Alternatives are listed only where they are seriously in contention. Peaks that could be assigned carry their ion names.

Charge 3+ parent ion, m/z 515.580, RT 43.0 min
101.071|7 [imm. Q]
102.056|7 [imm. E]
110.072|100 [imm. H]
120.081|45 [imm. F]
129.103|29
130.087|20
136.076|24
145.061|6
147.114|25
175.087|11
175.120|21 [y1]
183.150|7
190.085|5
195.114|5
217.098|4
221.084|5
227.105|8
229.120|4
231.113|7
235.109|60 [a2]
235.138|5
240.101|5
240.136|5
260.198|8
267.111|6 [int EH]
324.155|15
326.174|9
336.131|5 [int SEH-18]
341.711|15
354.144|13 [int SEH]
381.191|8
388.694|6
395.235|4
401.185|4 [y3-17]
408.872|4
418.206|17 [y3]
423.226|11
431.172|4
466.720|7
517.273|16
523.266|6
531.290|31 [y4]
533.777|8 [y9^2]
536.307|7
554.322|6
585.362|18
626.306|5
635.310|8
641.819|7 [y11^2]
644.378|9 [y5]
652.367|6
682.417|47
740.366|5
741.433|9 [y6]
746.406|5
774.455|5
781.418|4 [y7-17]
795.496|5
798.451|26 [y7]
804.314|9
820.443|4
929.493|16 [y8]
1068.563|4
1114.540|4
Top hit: DFSEHMGPILQDR
Match probability: 0.99
Elemental formula: C66H101N19O22S
Calculated monoisotopic mass: 1543.7089 Da
Explained intensity: 48%
Protein: Carnitine O-acetyltransferase, mitochondrial (CAT2, P32796)
Position in protein: 112-124
Stretches of unproven order: D1-F2, S3-E4, Q11-D12

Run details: Sample organism: Saccharomyces cerevisiae. Recorded for this sample: material: mitochondria; genotype: fmp40 deletion; method: Orbitrap Exploris 480, DDA positive mode. The protease here was trypsin. Which fragmentation method? HCD.